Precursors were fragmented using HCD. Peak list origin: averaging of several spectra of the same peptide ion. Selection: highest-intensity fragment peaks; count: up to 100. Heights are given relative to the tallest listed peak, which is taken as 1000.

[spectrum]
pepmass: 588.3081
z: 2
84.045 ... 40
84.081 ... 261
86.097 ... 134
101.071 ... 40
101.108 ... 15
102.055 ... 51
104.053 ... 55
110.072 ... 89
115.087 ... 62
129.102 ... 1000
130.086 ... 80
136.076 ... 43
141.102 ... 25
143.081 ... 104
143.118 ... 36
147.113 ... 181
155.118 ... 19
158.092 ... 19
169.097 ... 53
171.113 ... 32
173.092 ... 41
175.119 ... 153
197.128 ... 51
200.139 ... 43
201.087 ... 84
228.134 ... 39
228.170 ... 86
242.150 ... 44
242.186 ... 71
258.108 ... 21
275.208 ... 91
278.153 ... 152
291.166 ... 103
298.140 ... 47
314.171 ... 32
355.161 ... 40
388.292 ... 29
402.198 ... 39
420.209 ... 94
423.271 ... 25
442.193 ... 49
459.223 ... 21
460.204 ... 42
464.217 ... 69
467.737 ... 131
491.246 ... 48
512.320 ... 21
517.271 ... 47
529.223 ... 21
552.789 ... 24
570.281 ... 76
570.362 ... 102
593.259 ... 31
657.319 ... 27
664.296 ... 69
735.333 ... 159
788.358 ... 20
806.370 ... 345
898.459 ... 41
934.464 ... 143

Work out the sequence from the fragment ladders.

Precursor neutral mass is 1174.602 Da (m/z 588.3081, charge state 2+).

y series | from C-terminus | start H2O + H+ (19.018):
y1 147.113: +128.095 = K
y2 278.153: +131.040 = M
y? 464.217: +186.064 = a gap consistent with W, or A + D, or E + G
y? 593.259: +129.042 = E
y? 664.296: +71.037 = A
y? 735.333: +71.037 = A
y? 806.370: +71.037 = A
y? 934.464: +128.094 = K
From the last y ion to the intact peptide (MH+): 241.14 = a gap consistent with L/I + Q

b fragments, read from the N-terminus, starting with one proton (1.007):
b2 143.081: +142.074 = perhaps A + A
b3 242.150: +99.069 = V
b? 512.320: +270.170 = an unassigned stretch
b? 898.459: +386.139 = an unassigned stretch
Last b ion to MH+ minus water: 259.14 = a gap consistent with K + M

So far the sequence reads <gap 142.074>VKAAAE<gap 186.064>MK, with masses in place of the unread parts.

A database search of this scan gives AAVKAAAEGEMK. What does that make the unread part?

The gap of 142.074 is AA, calculated 142.074.
The gap of 186.064 is GE, calculated 186.064.
The whole peptide comes to 1174.602 Da, against 1174.602 measured.

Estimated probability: 0.99
Identified fragments:
- 147.113: y1
- 278.153: y2
- 464.217: y4
- 593.259: y5
- 664.296: y6
- 735.333: y7
- 806.370: y8
- 934.464: y9
- 467.737: y9^2+
- 517.271: y10^2+
- 552.789: y11^2+
- 143.081: b2
- 242.150: b3
- 512.320: b6
- 898.459: b10
- 129.102: y1-H2O
- 130.086: y1-NH3
- 788.358: y8-H2O
- 459.223: y9-NH3^2+
- 423.271: b5-H2O
- 115.087: a2
- 258.108: int AEG
- 84.045: E-H2O immonium
- 84.081: K-NH3 immonium
- 101.108: K immonium
- 102.055: E immonium
- 104.053: M immonium